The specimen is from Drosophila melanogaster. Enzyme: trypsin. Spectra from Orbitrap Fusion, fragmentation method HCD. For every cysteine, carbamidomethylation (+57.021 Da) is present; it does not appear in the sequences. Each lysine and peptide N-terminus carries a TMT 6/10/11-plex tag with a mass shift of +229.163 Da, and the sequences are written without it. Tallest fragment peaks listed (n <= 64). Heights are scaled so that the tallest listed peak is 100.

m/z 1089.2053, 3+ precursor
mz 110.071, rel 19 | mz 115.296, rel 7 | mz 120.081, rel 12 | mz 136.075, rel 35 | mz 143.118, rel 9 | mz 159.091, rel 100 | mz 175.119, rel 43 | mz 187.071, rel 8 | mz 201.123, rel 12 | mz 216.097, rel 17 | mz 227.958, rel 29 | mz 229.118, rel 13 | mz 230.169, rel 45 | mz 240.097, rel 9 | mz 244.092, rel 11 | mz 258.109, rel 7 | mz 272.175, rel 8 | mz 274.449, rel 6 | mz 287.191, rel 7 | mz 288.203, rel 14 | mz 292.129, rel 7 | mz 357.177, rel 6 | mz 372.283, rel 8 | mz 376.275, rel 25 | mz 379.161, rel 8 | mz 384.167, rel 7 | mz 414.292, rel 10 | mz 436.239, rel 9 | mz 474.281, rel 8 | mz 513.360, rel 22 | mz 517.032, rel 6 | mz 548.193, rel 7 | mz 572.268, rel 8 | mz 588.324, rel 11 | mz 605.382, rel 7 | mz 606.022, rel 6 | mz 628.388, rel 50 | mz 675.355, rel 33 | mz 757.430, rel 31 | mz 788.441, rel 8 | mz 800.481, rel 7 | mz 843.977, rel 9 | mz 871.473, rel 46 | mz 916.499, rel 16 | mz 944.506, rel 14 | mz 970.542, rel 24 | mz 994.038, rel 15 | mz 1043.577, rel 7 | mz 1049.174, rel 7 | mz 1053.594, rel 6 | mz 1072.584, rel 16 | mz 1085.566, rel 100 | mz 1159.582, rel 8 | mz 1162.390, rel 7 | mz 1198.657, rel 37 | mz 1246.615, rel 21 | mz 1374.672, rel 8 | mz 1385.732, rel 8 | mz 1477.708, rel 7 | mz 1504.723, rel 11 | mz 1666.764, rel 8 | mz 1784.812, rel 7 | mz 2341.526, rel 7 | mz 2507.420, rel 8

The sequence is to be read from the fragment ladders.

The precursor ion at m/z 1089.2053 carries charge 3+, so its neutral mass is 3264.594 Da.

y ions read from the C-terminal end; the starting point is water plus a proton (19.018):
y1 175.119: +156.101 = R
y2 288.203: +113.084 = L/I
y3 474.281: +186.078 = W
y4 588.324: +114.043 = N
y5 675.355: +87.031 = S
y6 788.441: +113.086 = L/I
y7 916.499: +128.058 = Q
y9 1159.582: +243.083 = possibly D + Q, or E + N, or G + W (order not shown)
y10 1246.615: +87.033 = S
y11 1374.672: +128.057 = Q
What remains between the final y ion and the whole peptide (MH+)? 1890.93 = a gap, left open

b series (read from the N-terminus; start 1.007, a proton):
b1 287.191: +286.184 = G with the terminal +229.16
b3 513.360: +226.169 = possibly L/I + L/I
b4 628.388: +115.028 = D
b5 757.430: +129.042 = E
b6 871.473: +114.043 = N
b7 970.542: +99.069 = V
b8 1085.566: +115.024 = D
b9 1198.657: +113.091 = L/I

The complement of y 1374.672 lies 693.28 from b 1198.657: a gap, left open

Combined: G(226.169 Da)DENVDL(693.28 Da)QS(243.083 Da)QLSNWLR. These steps give only the mass of each gap. L is written for L/I.

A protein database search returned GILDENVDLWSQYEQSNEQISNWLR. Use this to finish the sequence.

The gap of 226.169 is IL, calculated 226.168.
The gap of 693.28 is WSQYE, calculated 693.276.
The gap of 243.083 is NE, calculated 243.086.
Calculated mass 3264.589 Da; observed 3264.594 Da.

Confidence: near certain, 99%
Assignments: imm Y at 136.075 | imm W at 159.091 | y(1) at 175.119 | int. IS at 201.123 | int. SQ at 216.097 | int. LD at 229.118 | intact tag at 230.169 | int. EQ-H2O at 240.097 | int. EN at 244.092 | int. EQ at 258.109 | b(1) at 287.191 | y(2) at 288.203 | int. QY at 292.129 | a(2) at 372.283 | int. SQY at 379.161 | y(3) at 474.281 | b(3) at 513.360 | y(4) at 588.324 | b(4) at 628.388 | y(5) at 675.355 | b(5) at 757.430 | y(6) at 788.441 | b(6) at 871.473 | y(7) at 916.499 | b(7) at 970.542 | b(8) at 1085.566 | y(9) at 1159.582 | b(9) at 1198.657 | y(10) at 1246.615 | y(11) at 1374.672